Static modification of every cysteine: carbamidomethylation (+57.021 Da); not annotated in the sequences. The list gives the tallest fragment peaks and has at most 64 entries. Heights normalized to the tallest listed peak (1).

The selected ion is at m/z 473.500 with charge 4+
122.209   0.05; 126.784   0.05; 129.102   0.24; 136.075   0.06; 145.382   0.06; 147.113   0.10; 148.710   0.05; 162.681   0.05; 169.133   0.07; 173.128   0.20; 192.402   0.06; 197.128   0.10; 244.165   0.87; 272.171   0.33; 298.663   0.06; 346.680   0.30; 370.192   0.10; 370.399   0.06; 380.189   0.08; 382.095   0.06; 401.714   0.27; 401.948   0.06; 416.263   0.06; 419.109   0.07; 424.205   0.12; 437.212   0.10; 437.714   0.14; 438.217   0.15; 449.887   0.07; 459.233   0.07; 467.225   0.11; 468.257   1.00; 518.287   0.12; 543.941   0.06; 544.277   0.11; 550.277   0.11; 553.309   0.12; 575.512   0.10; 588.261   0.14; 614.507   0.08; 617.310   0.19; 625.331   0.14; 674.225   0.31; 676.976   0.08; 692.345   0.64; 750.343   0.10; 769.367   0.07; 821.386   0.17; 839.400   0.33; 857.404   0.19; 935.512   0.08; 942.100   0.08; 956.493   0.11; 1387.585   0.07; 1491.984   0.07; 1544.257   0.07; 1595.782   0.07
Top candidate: ELHVYGSAVPVHSRDPK
Certainty: 0.99
Explained intensity: 46%
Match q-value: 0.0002
Protein: Elongator complex protein 3 (elp3, O14023)
Location: 472-488
Neutral mass: 1889.971 Da
Identified fragments: 147.113 y1+ | 244.165 y2+ | 370.192 y6++ | 935.512 y8+ | 468.257 y8++ | 553.309 y10++ | 625.331 y12++ | 380.189 b3+ | 857.404 b8+ | 956.493 b9+ | 129.102 y1-H2O+ | 839.400 b8-H2O+ | 692.345 int PVHSRD | 136.075 immonium Y

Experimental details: The sample is from Schizosaccharomyces pombe. The study asks which proteins associate with the essential fission yeast G-patch protein Cwf28, to place it within the spliceosome. Native Cwf28-containing complexes were isolated by tandem affinity purification from a TAP-tagged strain and identified by LC-MS/MS. Two biological replicates were each measured in technical duplicate, with no control pulldown. Sample details: strain: h- cwf28-TAP::KanMX4; genotype: Cwf28 C-terminally TAP-tagged; material: tandem affinity purification eluate from cells; treatment: bait: Cwf28-TAP; medium: YE + 5S, 32 °C; extract: tandem affinity purification, tryptic digest. Proteins were proteolysed with trypsin. Spectra were recorded on LTQ Orbitrap Elite using HCD fragmentation.